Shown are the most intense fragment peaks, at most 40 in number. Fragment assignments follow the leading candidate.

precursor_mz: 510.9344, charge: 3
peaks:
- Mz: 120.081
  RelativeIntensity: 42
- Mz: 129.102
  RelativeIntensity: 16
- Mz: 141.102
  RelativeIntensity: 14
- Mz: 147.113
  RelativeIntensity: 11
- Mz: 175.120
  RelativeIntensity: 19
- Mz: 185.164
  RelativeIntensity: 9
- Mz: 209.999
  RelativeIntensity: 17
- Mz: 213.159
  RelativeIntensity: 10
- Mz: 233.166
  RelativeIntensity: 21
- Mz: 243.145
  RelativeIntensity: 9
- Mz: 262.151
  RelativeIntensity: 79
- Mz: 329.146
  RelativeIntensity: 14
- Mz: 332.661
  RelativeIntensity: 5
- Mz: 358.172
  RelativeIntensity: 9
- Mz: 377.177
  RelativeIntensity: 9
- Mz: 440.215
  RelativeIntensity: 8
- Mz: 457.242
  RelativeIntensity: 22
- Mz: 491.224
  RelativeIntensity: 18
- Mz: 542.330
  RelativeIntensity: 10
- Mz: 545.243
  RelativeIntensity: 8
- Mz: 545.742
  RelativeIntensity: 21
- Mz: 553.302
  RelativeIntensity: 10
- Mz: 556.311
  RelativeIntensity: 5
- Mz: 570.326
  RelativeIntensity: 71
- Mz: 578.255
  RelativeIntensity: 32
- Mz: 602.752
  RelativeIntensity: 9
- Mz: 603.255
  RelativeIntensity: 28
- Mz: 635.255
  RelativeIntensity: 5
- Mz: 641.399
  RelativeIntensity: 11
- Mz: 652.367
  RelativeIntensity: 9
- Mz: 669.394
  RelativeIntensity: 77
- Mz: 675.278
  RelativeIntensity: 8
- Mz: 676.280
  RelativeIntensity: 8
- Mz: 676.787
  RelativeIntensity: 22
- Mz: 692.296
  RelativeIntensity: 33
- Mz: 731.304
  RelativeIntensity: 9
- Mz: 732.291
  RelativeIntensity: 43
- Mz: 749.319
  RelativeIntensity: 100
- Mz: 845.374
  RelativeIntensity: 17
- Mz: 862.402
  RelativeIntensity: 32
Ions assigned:
175.12	y1 +R
262.15	y2 +S
377.18	y3 +D
491.22	y4 +N
578.26	y5 +S
692.30	y6 +N
749.32	y7 +G
862.40	y8 +L
243.15	b2 +KN
358.17	b3 +D
457.24	b4 +V
570.33	b5 +I
669.39	b6 +V
675.28	y6-17
731.30	y7-18
732.29	y7-17
845.37	y8-17
440.22	b4-17
553.30	b5-17
652.37	b6-17
542.33	a5
641.40	a6
185.16	int VI-28
213.16	int VI
329.15	int NDV
ID: KNDVIVLGNSNDSR [0.50]; else KNDVLVLGNSNDSR [0.50]

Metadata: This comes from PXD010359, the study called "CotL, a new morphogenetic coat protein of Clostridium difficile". Source organism: Clostridioides difficile 630. Recorded for this sample: strain: 630; material: spores; extract: total spore proteins, urea 8 M. Peptides were generated by digestion with trypsin. Mass spectrometer Q Exactive HF, fragmentation HCD.